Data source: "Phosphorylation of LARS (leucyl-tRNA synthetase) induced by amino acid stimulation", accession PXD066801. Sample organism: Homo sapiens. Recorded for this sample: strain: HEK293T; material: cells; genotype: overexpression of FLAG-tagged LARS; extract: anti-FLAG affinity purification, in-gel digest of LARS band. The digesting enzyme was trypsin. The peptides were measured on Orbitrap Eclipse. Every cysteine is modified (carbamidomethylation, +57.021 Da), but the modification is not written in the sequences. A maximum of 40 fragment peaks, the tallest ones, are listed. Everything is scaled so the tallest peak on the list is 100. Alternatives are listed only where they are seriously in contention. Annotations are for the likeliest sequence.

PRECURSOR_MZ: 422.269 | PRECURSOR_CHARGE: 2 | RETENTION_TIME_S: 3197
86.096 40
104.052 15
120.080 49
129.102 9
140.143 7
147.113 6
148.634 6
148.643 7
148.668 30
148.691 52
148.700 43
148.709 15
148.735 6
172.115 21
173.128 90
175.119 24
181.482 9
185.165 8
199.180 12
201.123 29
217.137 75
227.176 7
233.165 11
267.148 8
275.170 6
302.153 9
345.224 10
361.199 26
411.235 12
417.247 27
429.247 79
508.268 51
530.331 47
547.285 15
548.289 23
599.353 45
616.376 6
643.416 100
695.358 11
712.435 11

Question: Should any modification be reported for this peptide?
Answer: No.

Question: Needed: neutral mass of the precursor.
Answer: 842.523 Da, which is the difference m/z − 1.00728 multiplied by 2.

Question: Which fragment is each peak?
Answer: 86.10 immonium L/I | 173.13 a2 | 175.12 y1 | 201.12 b2 | 417.25 y3 | 530.33 y4 | 643.42 y5

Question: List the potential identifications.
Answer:
  TVILIER	probable, 90%